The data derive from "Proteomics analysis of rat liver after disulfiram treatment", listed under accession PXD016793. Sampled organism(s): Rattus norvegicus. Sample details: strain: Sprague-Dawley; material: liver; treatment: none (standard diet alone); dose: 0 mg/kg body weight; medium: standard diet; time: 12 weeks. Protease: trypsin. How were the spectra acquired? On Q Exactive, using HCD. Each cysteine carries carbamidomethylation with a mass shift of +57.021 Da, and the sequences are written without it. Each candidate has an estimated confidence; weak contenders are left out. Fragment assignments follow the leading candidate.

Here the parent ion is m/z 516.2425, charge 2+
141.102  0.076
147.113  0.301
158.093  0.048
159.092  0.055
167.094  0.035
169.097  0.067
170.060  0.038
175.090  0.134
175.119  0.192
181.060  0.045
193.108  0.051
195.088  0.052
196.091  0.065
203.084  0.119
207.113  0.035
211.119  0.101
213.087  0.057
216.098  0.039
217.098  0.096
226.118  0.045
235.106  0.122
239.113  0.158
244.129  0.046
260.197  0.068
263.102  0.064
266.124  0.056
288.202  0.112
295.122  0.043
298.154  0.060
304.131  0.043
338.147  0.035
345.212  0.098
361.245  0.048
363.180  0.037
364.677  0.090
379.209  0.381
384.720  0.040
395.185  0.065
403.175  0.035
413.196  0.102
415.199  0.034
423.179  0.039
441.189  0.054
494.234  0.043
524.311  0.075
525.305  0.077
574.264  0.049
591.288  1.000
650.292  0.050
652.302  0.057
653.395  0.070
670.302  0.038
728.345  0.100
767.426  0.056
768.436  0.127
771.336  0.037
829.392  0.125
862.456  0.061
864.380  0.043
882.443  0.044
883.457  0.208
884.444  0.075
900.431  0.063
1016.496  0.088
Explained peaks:
175.119	y1+
379.209	y3+
494.234	y4+
591.288	y5+
728.345	y6+
364.677	y6++
829.392	y7+
415.199	y7++
900.431	y8+
203.084	b2+
304.131	b3+
441.189	b4+
158.093	y1-NH3+
574.264	y5-NH3+
423.179	b4-H2O+
175.090	a2+
413.196	a4+
211.119	internal-TH-CO
213.087	internal-PD
239.113	internal-TH
Assignment: MATHPDGFR
Confidence: 0.99
Explained intensity: 49% | Precursor neutral mass: 1030.470 Da | Residues whose order the peaks leave open: G7-F8